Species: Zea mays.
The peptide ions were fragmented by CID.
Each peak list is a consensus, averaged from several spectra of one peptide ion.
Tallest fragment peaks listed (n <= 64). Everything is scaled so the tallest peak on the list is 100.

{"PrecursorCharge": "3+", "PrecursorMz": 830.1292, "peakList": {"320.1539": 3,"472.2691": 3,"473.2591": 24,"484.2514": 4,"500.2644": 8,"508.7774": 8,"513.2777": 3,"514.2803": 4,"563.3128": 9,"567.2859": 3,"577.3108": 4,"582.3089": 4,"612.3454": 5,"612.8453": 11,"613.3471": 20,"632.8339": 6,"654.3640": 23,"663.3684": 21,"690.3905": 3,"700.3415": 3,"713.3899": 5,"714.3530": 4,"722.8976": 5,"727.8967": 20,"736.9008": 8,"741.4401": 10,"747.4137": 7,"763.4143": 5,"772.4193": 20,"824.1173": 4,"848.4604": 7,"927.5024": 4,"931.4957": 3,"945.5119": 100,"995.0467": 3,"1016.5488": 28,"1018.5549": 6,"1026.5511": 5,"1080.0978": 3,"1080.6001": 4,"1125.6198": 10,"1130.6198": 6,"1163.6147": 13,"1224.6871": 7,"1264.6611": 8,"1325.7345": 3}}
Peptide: VETGLLKPGMVVTFAPTGLTTEVK (0.99)
PTMs: none
Elemental formula: C113H190N26O34S
Theoretical neutral mass: 2487.3658 Da
Explained peaks: int(TFA) (320.1539), a5+ (472.2691), y9++ (473.2591), int(PGMVV) (484.2514), b5+ (500.2644), y10++ (508.7774), b11++ (563.3128), y5+ (577.3108), y11++ (582.3089), b12++ (612.8453), b6+ (613.3471), y12++ (632.8339), b13-H2O++ (654.3640), b13++ (663.3684), y6+ (690.3905), y14-H2O++ (722.8976), b14-H2O++ (727.8967), b14++ (736.9008), b7+ (741.4401), y7+ (747.4137), b15-H2O++ (763.4143), b15++ (772.4193), precursor-H2O+++ (824.1173), y8+ (848.4604), y9-H2O+ (927.5024), y9+ (945.5119), y19++ (995.0467), y10+ (1016.5488), b10+ (1026.5511), y21++ (1080.0978), y21++ isotope (1080.6001), b11+ (1125.6198), y22++ (1130.6198), y11+ (1163.6147), b12+ (1224.6871), y12+ (1264.6611), b13+ (1325.7345)